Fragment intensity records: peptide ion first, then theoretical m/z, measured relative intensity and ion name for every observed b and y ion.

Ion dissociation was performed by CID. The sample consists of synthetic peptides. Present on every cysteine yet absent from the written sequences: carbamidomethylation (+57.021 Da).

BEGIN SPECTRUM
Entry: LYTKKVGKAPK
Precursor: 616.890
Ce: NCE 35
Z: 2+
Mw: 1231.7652
#MZ|Relative intensity|ion
244.166|38|y2
277.155|12|b2
315.203|30|y3
364.245|1|y7++
378.202|11|b3
395.745|1|b7++
428.292|6|y8++
443.298|10|y4
459.792|2|b8++
478.816|74|y9++
495.311|19|b9++
500.319|37|y5
506.297|4|b4
543.837|16|b10++
560.348|30|y10++
599.388|100|y6
634.392|18|b5
727.482|66|y7
733.461|33|b6
790.482|6|b7
855.577|22|y8
918.577|30|b8
956.625|34|y9
989.614|56|b9
1086.667|4|b10
END SPECTRUM

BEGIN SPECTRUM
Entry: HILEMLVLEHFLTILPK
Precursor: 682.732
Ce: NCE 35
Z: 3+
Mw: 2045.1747
#MZ|Relative intensity|ion
244.166|13|y2
251.150|11|b2
357.250|8|y3
364.234|1|b3
369.204|1|b6++
418.739|1|b7++
470.334|3|y4
475.281|1|b8++
484.800|13|y8++
493.277|2|b4
549.321|2|y9++
571.381|5|y5
605.863|6|y10++
608.331|13|b10++
624.317|3|b5
655.398|8|y11++
711.940|4|y12++
737.401|7|b6
738.408|9|b12++
777.460|8|y13++
788.931|20|b13++
831.534|12|y7
836.470|42|b7
841.981|5|y14++
845.473|11|b14++
898.523|100|y15++
902.016|16|b15++
949.554|4|b8
950.542|1|b16++
955.065|27|y16++
968.593|10|y8
1078.597|8|b9
1097.635|5|y9
1210.719|3|y10
1309.788|2|y11
1422.872|1|y12
1553.912|4|y13
END SPECTRUM

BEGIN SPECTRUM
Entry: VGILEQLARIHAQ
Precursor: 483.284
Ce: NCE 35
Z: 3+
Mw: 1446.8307
#MZ|Relative intensity|ion
157.097|2|b2
218.114|1|y2
270.181|7|b3
348.201|2|y6++
355.172|5|y3
383.265|3|b4
404.743|3|y7++
468.257|3|y4
468.772|10|y8++
512.308|1|b5
533.294|25|y9++
589.836|65|y10++
615.870|3|b11++
646.378|51|y11++
651.388|7|b12++
674.888|100|y12++
END SPECTRUM

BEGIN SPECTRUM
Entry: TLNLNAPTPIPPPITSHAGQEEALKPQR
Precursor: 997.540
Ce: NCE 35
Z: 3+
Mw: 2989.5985
#MZ|Relative intensity|ion
627.346|8|b6
724.399|1|b7
776.397|2|y14++
825.446|3|b8
881.466|1|y16++
882.986|2|b17++
922.499|2|b9
929.992|3|y17++
970.532|4|y8
978.518|34|y18++
1035.583|3|b10
1083.587|20|y20++
1132.636|1|b11
1134.111|3|y21++
1140.087|1|b22++
1182.637|100|y22++
1218.156|19|y23++
1275.177|10|y24++
1408.751|2|b27++
END SPECTRUM

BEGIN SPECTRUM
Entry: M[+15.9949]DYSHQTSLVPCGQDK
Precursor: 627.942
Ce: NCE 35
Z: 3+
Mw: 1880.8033
#MZ|Relative intensity|ion
352.655|24|y6++
402.189|7|y7++
426.133|1|b3
440.169|2|b7++
447.220|2|y4
483.685|4|b8++
513.165|1|b4
540.227|21|b9++
589.761|36|b10++
607.250|5|y5
616.801|1|y11++
704.303|100|y6
728.846|2|y13++
803.372|9|y7
810.843|2|b14++
916.456|3|y8
966.362|2|b8
1003.488|1|y9
1079.446|11|b9
1178.515|10|b10
END SPECTRUM

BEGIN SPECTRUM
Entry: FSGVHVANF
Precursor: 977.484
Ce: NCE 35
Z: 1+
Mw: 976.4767
#MZ|Relative intensity|ion
528.257|29|b5
587.294|28|y5
627.325|100|b6
686.362|2|y6
698.362|57|b7
743.383|10|y7
812.405|77|b8
830.416|8|y8
END SPECTRUM

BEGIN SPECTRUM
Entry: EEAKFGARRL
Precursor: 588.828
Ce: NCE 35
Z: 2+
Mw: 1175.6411
#MZ|Relative intensity|ion
288.203|3|y2
424.267|5|y7++
458.225|5|b4
459.785|100|y8++
515.341|16|y4
523.281|100|b9++
524.307|66|y9++
572.363|13|y5
719.431|5|y6
889.453|5|b8
END SPECTRUM

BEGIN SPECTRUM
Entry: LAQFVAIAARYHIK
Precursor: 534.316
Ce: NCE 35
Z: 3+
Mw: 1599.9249
#MZ|Relative intensity|ion
185.128|10|b2
313.187|6|b3
394.232|1|y6++
429.751|5|y7++
460.255|3|b4
486.293|5|y8++
521.811|19|y9++
559.324|2|b5
571.346|17|y10++
630.361|1|b6
644.880|53|y11++
671.375|2|b12++
708.909|100|y12++
727.917|1|b13++
744.428|42|y13++
END SPECTRUM

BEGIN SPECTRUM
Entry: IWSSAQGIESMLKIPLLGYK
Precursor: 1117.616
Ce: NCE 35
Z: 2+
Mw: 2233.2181
#MZ|Relative intensity|ion
367.198|9|y3
387.203|2|b3
480.282|11|y4
545.272|5|b5
588.365|3|y10++
593.366|4|y5
631.881|2|y11++
673.330|7|b6
690.419|100|y6
696.402|3|y12++
730.352|5|b7
752.944|3|y13++
772.911|2|b14++
781.455|7|y14++
803.503|30|y7
821.437|1|b15++
843.436|8|b8
845.484|7|y15++
877.979|2|b16++
881.003|6|y16++
924.519|16|y17++
931.598|30|y8
934.521|2|b17++
963.032|10|b18++
968.035|47|y18++
972.479|9|b9
1044.682|30|y9
1059.510|3|b10
1061.074|9|y19++
1175.722|11|y10
1190.551|8|b11
1262.754|32|y11
1303.635|10|b12
1391.797|41|y12
1431.730|10|b13
1504.881|7|y13
1544.814|70|b14
1561.902|29|y14
1641.867|3|b15
1689.961|7|y15
1754.951|6|b16
1760.998|3|y16
1848.030|2|y17
1868.035|6|b17
1925.057|1|b18
1935.062|3|y18
END SPECTRUM